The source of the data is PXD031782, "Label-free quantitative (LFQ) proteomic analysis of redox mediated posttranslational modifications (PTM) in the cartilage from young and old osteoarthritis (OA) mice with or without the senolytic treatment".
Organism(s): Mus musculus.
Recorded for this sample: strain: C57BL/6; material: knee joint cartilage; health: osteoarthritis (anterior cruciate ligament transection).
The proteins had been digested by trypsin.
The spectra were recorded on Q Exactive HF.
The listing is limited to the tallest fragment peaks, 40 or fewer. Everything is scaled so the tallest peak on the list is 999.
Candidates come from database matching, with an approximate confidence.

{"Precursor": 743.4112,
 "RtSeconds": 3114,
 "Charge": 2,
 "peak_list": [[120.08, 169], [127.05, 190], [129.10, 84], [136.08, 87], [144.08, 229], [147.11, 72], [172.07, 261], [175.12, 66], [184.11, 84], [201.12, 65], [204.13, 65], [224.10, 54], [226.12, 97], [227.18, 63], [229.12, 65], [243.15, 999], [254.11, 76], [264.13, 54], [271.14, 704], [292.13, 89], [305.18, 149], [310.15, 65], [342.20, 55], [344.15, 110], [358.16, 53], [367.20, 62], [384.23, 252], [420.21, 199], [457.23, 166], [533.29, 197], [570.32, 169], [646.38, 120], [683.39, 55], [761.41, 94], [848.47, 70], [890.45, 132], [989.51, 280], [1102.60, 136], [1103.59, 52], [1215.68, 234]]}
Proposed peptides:
  (cam)-NVLIVEDIIDTGK (0.80)
Precursor neutral mass: 1484.808 Da
Peak labels:
y1: 147.11
y2: 204.13
y3: 305.18
y4: 420.21
y5: 533.29
y6: 646.38
y7: 761.41
y8: 890.45
y9: 989.51
y10: 1102.60
y11: 1215.68
b1: 172.07
b2: 271.14
b3: 384.23
y1-H2O: 129.10
b2-NH3: 254.11
b3-NH3: 367.20
a1: 144.08
a2: 243.15
int VE-CO: 201.12
int LI: 227.18
int VE: 229.12
int IVE: 342.20
int VED: 344.15
int EDI: 358.16
int IVED: 457.23